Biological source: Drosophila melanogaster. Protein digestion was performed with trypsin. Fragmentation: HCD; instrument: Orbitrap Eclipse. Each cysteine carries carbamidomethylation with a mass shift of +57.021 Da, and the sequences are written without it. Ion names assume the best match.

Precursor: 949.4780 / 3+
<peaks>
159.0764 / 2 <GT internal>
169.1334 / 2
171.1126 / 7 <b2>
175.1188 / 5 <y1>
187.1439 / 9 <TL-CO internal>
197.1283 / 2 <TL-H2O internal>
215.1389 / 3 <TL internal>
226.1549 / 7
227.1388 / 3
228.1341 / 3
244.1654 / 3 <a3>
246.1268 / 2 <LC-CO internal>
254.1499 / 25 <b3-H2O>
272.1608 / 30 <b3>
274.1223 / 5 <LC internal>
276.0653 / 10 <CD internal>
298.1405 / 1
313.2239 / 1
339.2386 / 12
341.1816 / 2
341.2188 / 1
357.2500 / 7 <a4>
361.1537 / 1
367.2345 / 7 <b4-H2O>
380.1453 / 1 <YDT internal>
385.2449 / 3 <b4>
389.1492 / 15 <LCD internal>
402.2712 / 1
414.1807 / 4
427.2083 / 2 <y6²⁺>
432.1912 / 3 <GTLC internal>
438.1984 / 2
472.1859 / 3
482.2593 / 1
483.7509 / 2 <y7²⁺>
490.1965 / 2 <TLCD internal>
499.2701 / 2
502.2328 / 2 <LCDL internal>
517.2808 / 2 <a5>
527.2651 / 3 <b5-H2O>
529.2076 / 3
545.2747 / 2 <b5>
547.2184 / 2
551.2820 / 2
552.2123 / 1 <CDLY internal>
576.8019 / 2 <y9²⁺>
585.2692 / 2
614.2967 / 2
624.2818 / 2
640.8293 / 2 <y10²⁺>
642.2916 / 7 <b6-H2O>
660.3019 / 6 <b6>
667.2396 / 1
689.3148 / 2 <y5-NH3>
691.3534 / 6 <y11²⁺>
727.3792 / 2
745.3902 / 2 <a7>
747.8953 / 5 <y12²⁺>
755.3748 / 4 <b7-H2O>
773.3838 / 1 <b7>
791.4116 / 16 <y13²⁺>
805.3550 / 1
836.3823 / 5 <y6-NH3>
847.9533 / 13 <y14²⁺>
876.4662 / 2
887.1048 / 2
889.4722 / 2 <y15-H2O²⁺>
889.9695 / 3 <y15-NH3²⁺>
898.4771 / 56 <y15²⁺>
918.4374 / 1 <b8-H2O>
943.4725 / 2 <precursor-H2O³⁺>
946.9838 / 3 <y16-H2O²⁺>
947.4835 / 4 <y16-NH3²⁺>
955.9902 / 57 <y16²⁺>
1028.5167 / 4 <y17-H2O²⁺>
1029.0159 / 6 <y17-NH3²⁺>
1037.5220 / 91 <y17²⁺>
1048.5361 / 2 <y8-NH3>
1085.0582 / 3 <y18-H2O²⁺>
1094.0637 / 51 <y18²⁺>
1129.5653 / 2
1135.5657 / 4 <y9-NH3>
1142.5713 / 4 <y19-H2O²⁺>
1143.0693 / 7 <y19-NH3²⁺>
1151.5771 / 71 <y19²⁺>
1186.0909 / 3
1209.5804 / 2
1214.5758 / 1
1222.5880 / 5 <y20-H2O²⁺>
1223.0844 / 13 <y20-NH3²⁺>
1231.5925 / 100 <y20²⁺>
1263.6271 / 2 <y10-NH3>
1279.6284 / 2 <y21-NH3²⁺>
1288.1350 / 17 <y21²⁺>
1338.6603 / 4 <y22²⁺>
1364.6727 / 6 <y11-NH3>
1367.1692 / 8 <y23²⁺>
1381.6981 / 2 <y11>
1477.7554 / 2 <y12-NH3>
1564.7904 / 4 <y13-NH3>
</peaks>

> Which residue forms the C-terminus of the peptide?
Arginine, written R.

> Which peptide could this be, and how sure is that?
* LGTLCDLYDTLSITQSVIFCNTRR: 0.99